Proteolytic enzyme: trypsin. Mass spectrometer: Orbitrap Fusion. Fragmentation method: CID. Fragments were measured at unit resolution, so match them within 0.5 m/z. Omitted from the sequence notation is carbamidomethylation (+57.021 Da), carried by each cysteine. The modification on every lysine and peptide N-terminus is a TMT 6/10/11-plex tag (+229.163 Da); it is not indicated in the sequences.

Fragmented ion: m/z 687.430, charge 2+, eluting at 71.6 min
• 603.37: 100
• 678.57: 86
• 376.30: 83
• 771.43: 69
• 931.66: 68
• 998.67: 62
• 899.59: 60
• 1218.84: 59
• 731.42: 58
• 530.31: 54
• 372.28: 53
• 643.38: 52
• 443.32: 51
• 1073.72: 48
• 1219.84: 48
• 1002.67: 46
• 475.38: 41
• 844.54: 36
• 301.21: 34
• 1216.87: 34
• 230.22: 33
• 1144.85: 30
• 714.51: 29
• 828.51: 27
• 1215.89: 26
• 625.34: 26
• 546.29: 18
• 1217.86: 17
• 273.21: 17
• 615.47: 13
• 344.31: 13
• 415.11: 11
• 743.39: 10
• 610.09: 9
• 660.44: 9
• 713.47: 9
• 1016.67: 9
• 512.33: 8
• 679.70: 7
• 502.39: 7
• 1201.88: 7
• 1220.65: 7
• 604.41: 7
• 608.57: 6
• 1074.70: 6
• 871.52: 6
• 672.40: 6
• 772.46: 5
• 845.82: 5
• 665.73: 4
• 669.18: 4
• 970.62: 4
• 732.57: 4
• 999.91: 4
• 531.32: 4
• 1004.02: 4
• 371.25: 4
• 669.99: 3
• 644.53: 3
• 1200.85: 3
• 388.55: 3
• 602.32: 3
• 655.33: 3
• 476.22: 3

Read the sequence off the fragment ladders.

The precursor has m/z 687.430 and charge 2+, which gives a neutral mass of 1372.845 Da.

y series from the C-terminal end, starting value H2O + H+ (19.018):
y1 376.30: +357.28 = K(+229.16)
y2 475.38: +99.08 = V
y3 546.29: +70.91 = A
y4 603.37: +57.08 = G
y5 731.42: +128.05 = Q
y6 844.54: +113.12 = L/I
y7 931.66: +87.12 = S
y8 1002.67: +71.01 = A
y9 1073.72: +71.05 = A
Difference between MH+ and the last y ion: 300.13 = A with the terminal +229.16

Series: b; read from: N-terminus; start: a proton (1.007):
b1 301.21: +300.20 = A with the terminal +229.16
b2 372.28: +71.07 = A
b3 443.32: +71.04 = A
b4 530.31: +86.99 = S
b5 643.38: +113.07 = L/I
b6 771.43: +128.05 = Q
b7 828.51: +57.08 = G
b8 899.59: +71.08 = A
b9 998.67: +99.08 = V
Step from the last b ion to MH+ less water: 357.17 = K(+229.16)

Matched to AAASLQGAVK, 1372.844 Da calc. Telling L from I takes more than these masses.

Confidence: 99%
Peaks accounted for:
273.21: a1
301.21: b1
344.31: a2
372.28: b2
376.30: y1
443.32: b3
475.38: y2
476.22: y2 M+1
502.39: a4
512.33: b4-H2O
530.31: b4
531.32: b4 M+1
546.29: y3
603.37: y4
604.41: y4 M+1
615.47: a5
625.34: b5-H2O
643.38: b5
644.53: b5 M+1
678.57: prec-H2O++
713.47: y5-H2O
714.51: y5-NH3
731.42: y5
732.57: y5 M+1
743.39: a6
771.43: b6
772.46: b6 M+1
828.51: b7
844.54: y6
871.52: a8
899.59: b8
931.66: y7
970.62: a9
998.67: b9
1002.67: y8
1073.72: y9
1074.70: y9 M+1